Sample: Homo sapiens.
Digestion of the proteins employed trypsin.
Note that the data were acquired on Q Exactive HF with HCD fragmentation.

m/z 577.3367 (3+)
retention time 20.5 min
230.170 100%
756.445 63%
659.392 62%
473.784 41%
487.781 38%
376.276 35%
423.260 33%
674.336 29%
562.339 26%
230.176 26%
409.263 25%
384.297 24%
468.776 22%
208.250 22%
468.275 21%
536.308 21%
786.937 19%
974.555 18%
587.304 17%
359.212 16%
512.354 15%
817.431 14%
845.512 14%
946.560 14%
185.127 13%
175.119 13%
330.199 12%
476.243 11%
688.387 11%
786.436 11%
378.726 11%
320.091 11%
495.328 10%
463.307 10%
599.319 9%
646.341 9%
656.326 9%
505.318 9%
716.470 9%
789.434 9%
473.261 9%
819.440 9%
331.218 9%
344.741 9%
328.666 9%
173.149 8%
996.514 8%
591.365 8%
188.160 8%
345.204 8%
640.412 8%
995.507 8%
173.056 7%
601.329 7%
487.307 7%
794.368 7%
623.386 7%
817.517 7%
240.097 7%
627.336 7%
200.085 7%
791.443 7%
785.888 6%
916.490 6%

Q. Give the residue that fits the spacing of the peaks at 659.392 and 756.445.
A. The step is 97.053; proline (P) has residue mass 97.053 and matches it.

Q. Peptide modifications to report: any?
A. Yes, it is modified: a TMT 6/10/11-plex tag on the N-terminus, a TMT 6/10/11-plex tag on K2 and a TMT 6/10/11-plex tag on K9.

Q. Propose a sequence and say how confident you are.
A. [TMT6plex]-EK[TMT6plex]EEPPGEK[TMT6plex], probability 0.99

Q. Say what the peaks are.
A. cleaved tag = 230.170, y4++ = 330.199, a1 = 331.218, b1 = 359.212, y1 = 376.276, y5++ = 378.726, b3++ = 423.260, y2-H2O = 487.307, b4++ = 487.781, y2 = 505.318, b5++ = 536.308, y3 = 562.339, y4 = 659.392, b2 = 716.470, y5 = 756.445, a3 = 817.517, b3 = 845.512, a4 = 946.560, b4 = 974.555, y7-H2O = 996.514

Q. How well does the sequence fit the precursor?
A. Calculated m/z: 577.3362; error: +0.9 ppm.

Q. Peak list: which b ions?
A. b1, b2, b3, b4 and b5.